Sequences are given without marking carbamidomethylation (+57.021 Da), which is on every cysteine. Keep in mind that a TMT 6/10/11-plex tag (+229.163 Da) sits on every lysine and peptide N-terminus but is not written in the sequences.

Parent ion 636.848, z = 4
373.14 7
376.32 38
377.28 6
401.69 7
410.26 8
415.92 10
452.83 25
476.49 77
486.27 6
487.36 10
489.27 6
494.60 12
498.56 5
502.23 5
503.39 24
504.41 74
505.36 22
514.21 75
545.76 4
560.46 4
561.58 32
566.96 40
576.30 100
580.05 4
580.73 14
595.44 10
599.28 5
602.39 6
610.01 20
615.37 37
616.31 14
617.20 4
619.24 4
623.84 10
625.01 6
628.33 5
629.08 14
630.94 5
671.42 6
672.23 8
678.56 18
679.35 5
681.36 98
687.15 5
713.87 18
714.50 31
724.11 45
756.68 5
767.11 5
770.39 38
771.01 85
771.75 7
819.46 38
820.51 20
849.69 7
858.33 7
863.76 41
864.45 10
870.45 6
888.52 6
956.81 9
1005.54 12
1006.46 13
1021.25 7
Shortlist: {"KQDWSDHAIWWEQK": "99%"}
Chemical formula: C110[13C]12H177N26[15N]3O30
Calculated monoisotopic mass: 2543.3530 Da
Source protein: Fermitin family homolog 3 (FERMT3, Q86UX7)
Taxon: Homo sapiens
Neutral mass: 2543.363 Da
Residues whose order the peaks leave open: K1-D3, W4-D6
Assignments: {"376.32": "y1", "377.28": "y1 iso1", "415.92": "b3^2+", "452.83": "b7^3+", "476.49": "b8^3+", "487.36": "y2-17", "503.39": "y5^2+", "504.41": "y2", "505.36": "y2 iso1", "514.21": "b9^3+", "576.30": "b10^3+", "595.44": "y7^2+", "610.01": "b6^2+", "678.56": "b7^2+", "681.36": "b12^3+", "713.87": "b8^2+", "724.11": "b13^3+", "770.39": "b9^2+", "819.46": "y4", "820.51": "y4 iso1", "863.76": "b10^2+", "956.81": "b11^2+", "1005.54": "y5", "1021.25": "b12^2+"}

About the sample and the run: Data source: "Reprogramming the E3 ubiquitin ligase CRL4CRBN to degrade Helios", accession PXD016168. Organism(s): Homo sapiens. Sample conditions: run type: fraction series; strain: Jurkat; material: cells; health: T-cell acute lymphoblastic leukemia cell line; time: 4 hours; tmt channels: vehicle (DMSO) x3, ALV1 1 µM, ALV2 1 µM; fraction: 9. Digestion protease: trypsin. Note that the data were acquired on Orbitrap Fusion Lumos with CID fragmentation. MS2 resolution: low (0.5 m/z tolerance).